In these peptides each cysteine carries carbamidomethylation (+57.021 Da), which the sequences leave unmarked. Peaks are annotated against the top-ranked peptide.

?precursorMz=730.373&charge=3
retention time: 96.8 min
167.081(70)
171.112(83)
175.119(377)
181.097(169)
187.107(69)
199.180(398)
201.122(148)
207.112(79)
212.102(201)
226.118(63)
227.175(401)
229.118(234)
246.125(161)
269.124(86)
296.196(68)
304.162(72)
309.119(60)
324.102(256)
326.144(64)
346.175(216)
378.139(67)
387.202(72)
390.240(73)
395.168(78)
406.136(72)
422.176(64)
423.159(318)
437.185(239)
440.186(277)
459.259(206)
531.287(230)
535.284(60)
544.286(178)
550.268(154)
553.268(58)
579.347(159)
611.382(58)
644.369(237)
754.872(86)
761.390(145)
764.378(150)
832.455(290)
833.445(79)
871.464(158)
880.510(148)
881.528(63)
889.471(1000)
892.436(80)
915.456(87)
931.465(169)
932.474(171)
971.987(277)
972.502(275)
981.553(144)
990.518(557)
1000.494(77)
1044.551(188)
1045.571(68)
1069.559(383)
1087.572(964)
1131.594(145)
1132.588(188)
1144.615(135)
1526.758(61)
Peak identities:
175.119 y1
304.162 y2
531.287 y4
644.369 y5
832.455 y7
889.471 y8
990.518 y9
1087.572 y10
544.286 y10^2+
1526.758 y15
227.175 b2
390.240 b3
550.268 b4
931.465 b8
871.464 y8-H2O
972.502 y9-H2O
1069.559 y10-H2O
535.284 y10-H2O^2+
754.872 y15-H2O^2+
199.180 a2
201.122 internal SL
212.102 internal PN
269.124 internal PNG
324.102 internal YC
326.144 internal PNGG
437.185 internal LYC
440.186 internal PNGGN
932.474 b8 iso1
Proposed sequence: ILYCIPNGGNPTGTSLNLER, probability 99%
Modifications: only the fixed ones | Formula: C94H153N27O31S | Share of listed intensity explained: 63% | Order taken from the database: P6-G8, G9-N10, T14-S15, N17-L18

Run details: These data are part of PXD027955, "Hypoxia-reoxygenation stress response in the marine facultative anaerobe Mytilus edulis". Material from Mytilus edulis was analysed. Experimental condition: material: digestive gland mitochondria; extract: phosphoprotein enrichment; treatment: normoxic control. Digest: trypsin. Acquisition instrument: Q Exactive.